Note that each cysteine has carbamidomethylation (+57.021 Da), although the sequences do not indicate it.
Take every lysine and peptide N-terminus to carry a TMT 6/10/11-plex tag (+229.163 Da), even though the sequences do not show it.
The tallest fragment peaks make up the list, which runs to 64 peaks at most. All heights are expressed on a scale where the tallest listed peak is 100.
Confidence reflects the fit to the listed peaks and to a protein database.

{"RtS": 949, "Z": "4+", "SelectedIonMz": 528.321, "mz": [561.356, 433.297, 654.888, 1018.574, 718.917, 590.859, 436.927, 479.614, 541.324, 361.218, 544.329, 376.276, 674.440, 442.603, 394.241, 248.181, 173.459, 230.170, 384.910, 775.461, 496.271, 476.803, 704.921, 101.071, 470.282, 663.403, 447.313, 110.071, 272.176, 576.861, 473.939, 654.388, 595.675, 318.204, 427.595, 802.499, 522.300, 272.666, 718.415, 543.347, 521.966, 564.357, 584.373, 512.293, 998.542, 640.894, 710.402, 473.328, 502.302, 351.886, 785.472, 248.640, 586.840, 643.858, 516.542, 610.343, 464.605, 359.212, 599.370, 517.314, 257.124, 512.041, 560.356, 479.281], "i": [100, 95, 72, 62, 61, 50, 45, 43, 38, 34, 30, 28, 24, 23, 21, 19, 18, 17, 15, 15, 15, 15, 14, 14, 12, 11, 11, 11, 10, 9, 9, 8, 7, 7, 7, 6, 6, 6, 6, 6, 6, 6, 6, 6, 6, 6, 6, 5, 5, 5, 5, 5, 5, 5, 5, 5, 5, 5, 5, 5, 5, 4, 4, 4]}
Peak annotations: [(376.276, "y1 +K"), (433.297, "y2 +G"), (561.356, "y3 +Q"), (674.440, "y4 +L"), (802.499, "y5 +Q"), (359.212, "b1 +E"), (496.271, "b2 +H"), (248.640, "b2 2+"), (476.803, "b4 2+ +VK"), (318.204, "b4 3+"), (541.324, "b5 2+ +E"), (361.218, "b5 3+"), (590.859, "b6 2+ +V"), (394.241, "b6 3+"), (654.888, "b7 2+ +Q"), (436.927, "b7 3+"), (718.917, "b8 2+ +Q"), (479.614, "b8 3+"), (775.461, "b9 2+ +L"), (517.314, "b9 3+"), (543.347, "y3-H2O"), (544.329, "y3-NH3"), (272.666, "y3-NH3 2+"), (785.472, "y5-NH3"), (710.402, "b8-NH3 2+"), (257.124, "internal QQ"), (101.071, "Imm-Q"), (110.071, "Imm-H"), (230.170, "cleaved tag")]
Ranking:
- EHVKEVQQLQGK - 0.99
Elemental formula: C85[13C]12H163N22[15N]3O26 | Cleavages seen: 10 of 11 | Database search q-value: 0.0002 | Source protein: Ribosome-binding protein 1 (RRBP1, Q9P2E9) | Species: Homo sapiens | Neutral mass: 2109.255 Da

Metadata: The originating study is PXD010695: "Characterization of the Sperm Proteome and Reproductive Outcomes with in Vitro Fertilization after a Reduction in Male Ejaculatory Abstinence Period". The sample derives from Homo sapiens. The study asks why semen from a short ejaculatory abstinence gives better sperm quality and IVF outcomes. Normal men gave a semen sample after 3–7 days of abstinence and a second one after 1–3 hours, and sperm proteomes and protein lysine modifications were compared between the two abstinence periods. The sample: material: sperm from semen; clinical group: normal. Digested with trypsin. The peptide ions were fragmented by HCD; the mass spectrometer was Orbitrap Fusion.